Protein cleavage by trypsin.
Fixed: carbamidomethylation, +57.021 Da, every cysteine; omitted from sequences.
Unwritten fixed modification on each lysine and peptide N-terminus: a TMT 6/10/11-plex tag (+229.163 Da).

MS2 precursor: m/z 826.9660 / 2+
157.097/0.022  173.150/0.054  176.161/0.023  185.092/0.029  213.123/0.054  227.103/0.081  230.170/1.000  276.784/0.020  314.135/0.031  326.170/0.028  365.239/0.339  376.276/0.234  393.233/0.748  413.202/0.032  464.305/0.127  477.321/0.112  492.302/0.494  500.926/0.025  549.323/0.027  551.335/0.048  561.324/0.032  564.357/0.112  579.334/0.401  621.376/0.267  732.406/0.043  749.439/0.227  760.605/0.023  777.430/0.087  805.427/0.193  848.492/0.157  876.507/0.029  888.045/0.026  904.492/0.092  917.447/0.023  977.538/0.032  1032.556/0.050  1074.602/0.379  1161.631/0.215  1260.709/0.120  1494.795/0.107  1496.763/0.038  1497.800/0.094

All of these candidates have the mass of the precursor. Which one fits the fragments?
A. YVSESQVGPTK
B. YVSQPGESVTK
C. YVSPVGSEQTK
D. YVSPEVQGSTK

Answer: D

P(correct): 0.99
Marked peaks: whole tag = 230.170, b1 = 393.233, b2 = 492.302, b3 = 579.334, y8 = 1074.602, a1 = 365.239, y4 = 621.376, y1 = 376.276, y5 = 749.439, y9 = 1161.631, b5 = 805.427, y6 = 848.492, a2 = 464.305, y10 = 1260.709, y3 = 564.357, y2 = 477.321, b6 = 904.492, a5 = 777.430, int. PE = 227.103, b7 = 1032.556, a3 = 551.335, y5-NH3 = 732.406, y7 = 977.538, int. VSPE = 413.202, b3-H2O = 561.324, int. SPE = 314.135, int. SP = 185.092, a6 = 876.507, int. PEV = 326.170, int. SP-CO = 157.097